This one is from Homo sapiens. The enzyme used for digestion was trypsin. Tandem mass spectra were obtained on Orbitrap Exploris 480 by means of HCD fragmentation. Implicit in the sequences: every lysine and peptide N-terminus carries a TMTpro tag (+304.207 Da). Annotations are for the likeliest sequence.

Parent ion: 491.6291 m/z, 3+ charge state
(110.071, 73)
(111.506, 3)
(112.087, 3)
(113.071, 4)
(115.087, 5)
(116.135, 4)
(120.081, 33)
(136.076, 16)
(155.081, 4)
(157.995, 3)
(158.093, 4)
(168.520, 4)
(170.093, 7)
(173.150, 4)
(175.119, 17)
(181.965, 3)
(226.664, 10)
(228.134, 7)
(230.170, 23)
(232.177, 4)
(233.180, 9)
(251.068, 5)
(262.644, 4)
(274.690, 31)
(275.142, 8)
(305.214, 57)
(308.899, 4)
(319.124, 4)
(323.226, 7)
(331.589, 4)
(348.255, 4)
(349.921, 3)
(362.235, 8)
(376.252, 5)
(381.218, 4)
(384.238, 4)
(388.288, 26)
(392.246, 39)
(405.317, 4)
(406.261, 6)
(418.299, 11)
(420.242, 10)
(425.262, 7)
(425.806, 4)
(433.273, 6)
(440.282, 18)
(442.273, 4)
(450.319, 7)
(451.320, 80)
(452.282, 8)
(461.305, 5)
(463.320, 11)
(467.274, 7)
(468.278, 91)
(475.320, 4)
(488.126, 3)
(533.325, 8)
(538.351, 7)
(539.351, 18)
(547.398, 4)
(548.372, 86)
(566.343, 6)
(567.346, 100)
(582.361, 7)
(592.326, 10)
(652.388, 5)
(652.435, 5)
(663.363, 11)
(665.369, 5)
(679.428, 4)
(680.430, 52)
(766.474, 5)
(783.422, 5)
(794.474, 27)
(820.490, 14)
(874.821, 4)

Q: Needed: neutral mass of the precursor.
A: 1471.865 Da, where the mass equals 3 times (m/z − 1.00728).

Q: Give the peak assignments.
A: 451.32 y1, 548.37 y2, 274.69 y2²⁺, 468.28 b1, 567.35 b2, 680.43 b3, 794.47 b4, 440.28 a1, 539.35 a2, 652.44 a3, 766.47 a4, 228.13 int. IN, 136.08 immonium Y, 305.21 whole tag

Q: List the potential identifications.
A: YVINMPK (0.95)

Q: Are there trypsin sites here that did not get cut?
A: No site was missed.

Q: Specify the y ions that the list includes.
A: y1 and y2.

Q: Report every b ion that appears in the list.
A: b1, b2, b3 and b4.